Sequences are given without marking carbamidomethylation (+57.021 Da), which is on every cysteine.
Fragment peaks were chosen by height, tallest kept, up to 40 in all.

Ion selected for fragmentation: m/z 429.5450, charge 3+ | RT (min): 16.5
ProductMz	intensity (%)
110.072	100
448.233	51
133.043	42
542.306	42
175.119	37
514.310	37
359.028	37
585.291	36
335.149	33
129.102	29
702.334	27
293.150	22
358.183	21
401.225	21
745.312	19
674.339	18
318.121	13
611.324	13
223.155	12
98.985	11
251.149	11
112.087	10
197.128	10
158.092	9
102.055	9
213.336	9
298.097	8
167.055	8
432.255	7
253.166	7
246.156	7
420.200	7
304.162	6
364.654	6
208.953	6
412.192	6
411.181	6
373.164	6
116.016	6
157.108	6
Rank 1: RNSALCHICR
Est. probability: 99%
PTMs: only the fixed ones
Calculated mass: 1285.6132 Da
Matched intensity: 73%
Bonds covered: 6 of 9
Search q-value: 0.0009
Source protein: Saposin B-type domain-containing protein (DPMN_034941, A0A9D4M8H1)
Organism: Dreissena polymorpha
Measured neutral mass: 1285.613 Da
Stretches of unproven order: R1-S3, A4-L5
Interpreted peaks: {"y1+": 175.119, "y2+": 335.149, "y3+": 448.233, "y4+": 585.291, "y4++": 293.150, "y5++": 373.164, "b3+": 358.183, "b5+": 542.306, "b6+": 702.334, "b7++": 420.200, "y1-H2O+": 157.108, "y1-NH3+": 158.092, "y2-NH3+": 318.121, "y5-NH3++": 364.654, "b4-NH3+": 412.192, "a5+": 514.310, "a6+": 674.339, "internal HI-CO": 223.155, "internal HI": 251.149, "internal CH": 298.097, "internal LCH": 411.181, "imm. H": 110.072, "imm. R-NH3": 112.087, "imm. C(cam)": 133.043}

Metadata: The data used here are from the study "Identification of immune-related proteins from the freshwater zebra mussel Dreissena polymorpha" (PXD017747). The sample material stems from Dreissena polymorpha. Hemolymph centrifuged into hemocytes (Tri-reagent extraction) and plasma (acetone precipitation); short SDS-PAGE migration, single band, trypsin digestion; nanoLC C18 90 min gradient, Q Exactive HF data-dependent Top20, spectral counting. The enzyme used for digestion was trypsin. For these measurements the instrument was Q Exactive HF.